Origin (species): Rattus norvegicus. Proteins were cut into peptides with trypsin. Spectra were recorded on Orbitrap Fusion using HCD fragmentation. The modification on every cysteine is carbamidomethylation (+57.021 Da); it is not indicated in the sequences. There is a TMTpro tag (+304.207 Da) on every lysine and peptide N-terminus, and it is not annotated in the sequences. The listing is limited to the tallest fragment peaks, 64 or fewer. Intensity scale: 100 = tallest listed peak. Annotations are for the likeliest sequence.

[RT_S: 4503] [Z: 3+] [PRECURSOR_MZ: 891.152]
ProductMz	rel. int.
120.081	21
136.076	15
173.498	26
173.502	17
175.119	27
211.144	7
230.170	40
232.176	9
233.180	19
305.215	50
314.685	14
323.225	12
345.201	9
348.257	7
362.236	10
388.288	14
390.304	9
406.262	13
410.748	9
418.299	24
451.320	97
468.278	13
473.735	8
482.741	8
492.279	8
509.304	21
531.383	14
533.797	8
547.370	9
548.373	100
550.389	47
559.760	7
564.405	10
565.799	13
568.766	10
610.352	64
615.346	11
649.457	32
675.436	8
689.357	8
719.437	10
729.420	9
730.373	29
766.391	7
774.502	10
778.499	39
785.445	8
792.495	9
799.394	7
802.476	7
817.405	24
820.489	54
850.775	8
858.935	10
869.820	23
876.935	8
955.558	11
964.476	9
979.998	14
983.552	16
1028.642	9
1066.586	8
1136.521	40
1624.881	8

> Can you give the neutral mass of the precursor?
2670.434 Da, obtained as 3 × (m/z − 1.00728).

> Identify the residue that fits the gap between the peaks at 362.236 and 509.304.
The difference is 147.068, which corresponds to phenylalanine (F), residue mass 147.068.

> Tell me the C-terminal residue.
That is lysine (K).

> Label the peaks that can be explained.
451.320 y1+ +K | 550.389 y2+ +V | 649.457 y3+ +V | 778.499 y4+ +E | 1028.642 y6+ +HL | 362.236 b1+ +G | 509.304 b2+ +F | 610.352 b3+ +T | 820.489 b5+ +PL | 983.552 b6+ +Y | 802.476 b5-H2O+ | 1066.586 b7-CH4SO+ | 792.495 a5+ | 955.558 a6+ | 869.820 precursor-CH4SO+++ | 120.081 immonium F | 136.076 immonium Y | 305.215 intact tag

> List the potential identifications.
GFTPLYM(ox)AAQENHLEVVK
ID confidence: 99%

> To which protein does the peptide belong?
Ankyrin 1 (Ank1, A0A8I5ZJ94), residues 144 to 161.